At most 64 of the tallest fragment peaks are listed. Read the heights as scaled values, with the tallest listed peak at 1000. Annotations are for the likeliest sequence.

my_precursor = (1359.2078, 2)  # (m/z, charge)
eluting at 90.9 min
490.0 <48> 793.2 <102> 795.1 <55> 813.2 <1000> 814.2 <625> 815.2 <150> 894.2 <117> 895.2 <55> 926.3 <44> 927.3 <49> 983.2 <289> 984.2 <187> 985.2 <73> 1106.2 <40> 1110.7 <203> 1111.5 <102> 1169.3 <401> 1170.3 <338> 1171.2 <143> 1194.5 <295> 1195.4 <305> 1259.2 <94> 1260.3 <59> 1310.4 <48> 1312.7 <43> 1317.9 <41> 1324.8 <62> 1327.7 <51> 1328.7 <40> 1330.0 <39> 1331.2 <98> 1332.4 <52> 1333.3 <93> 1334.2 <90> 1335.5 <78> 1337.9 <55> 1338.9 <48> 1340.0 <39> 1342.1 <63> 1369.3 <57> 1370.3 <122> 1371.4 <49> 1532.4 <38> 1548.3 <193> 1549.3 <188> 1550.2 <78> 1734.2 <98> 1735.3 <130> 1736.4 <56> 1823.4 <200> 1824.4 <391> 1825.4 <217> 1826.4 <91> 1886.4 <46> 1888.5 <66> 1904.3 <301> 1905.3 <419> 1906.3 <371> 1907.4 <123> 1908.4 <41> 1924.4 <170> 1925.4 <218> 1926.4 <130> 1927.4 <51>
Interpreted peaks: 1824.4 [y16], 1925.4 [y17 +T], 1735.3 [b16], 1905.3 [b18 +GI], 1736.4 [b16 13C], 1825.4 [y16 13C], 1906.3 [b18 13C], 1926.4 [y17 13C]
Rank 1: AEEPAPVVTPEEVSIWGIPLLADER - probable
Modifications: none; Molecular formula: C123H193N29O40; Calculated mass: 2716.3960 Da; Error: +1.9 ppm; Matched intensity: 20%; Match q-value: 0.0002; Neutral mass: 2716.401 Da; Stretches of unproven order: A1-V8, P10-W16, G17-I18, P19-R25

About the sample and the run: Proteins were cut into peptides with trypsin. Ions fragmented via CID. Low-resolution MS/MS; allow 0.5 m/z on fragment masses.